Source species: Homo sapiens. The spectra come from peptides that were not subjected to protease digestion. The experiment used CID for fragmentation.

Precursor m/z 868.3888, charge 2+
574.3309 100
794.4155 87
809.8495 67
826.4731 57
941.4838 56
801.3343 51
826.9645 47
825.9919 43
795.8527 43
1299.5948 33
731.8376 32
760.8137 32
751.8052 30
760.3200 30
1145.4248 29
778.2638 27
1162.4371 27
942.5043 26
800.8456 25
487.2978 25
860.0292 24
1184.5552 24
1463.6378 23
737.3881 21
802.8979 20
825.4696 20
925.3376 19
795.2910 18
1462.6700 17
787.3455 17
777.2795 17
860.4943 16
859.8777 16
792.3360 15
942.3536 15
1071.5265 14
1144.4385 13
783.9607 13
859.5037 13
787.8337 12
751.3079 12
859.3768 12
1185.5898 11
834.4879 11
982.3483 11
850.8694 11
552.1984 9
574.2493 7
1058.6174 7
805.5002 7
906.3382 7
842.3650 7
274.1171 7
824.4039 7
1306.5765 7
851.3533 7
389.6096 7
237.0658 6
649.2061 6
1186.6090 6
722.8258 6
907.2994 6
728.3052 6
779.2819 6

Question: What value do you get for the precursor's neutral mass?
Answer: Applying (m/z − 1.00728) × 2 yields 1734.763 Da.

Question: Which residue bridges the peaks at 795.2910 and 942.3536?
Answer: The observed gap, 147.0626, agrees with the residue mass of phenylalanine (F), 147.0684.

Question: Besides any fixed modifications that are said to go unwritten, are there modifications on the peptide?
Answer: No, there is none to report.

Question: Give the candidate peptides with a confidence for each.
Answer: SWYDNEFGYSNRVV
Match probability: 0.99

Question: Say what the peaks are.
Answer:
y5: 574.3309
y7: 794.4155
b13(2+): 809.8495
y8: 941.4838
b13-NH3(2+): 801.3343
y11: 1299.5948
y12(2+): 731.8376
b12-NH3(2+): 751.8052
b12(2+): 760.3200
b9-NH3: 1145.4248
b6-NH3: 778.2638
b9: 1162.4371
b13-H2O(2+): 800.8456
y4: 487.2978
y10: 1184.5552
y6: 737.3881
b7-NH3: 925.3376
b6: 795.2910
y12: 1462.6700
b6-H2O: 777.2795
precursor-NH3(2+): 859.8777
b7: 942.3536
b9-H2O: 1144.4385
b12-H2O(2+): 751.3079
precursor-H2O(2+): 859.3768
b8-NH3: 982.3483
b4: 552.1984
b2: 274.1171
y12-H2O(2+): 722.8258

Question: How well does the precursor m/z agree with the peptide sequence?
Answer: A theoretical m/z of 868.3892 puts the error at -0.4 ppm.

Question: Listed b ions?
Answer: b2, b4, b6, b7, b9, b12 and b13.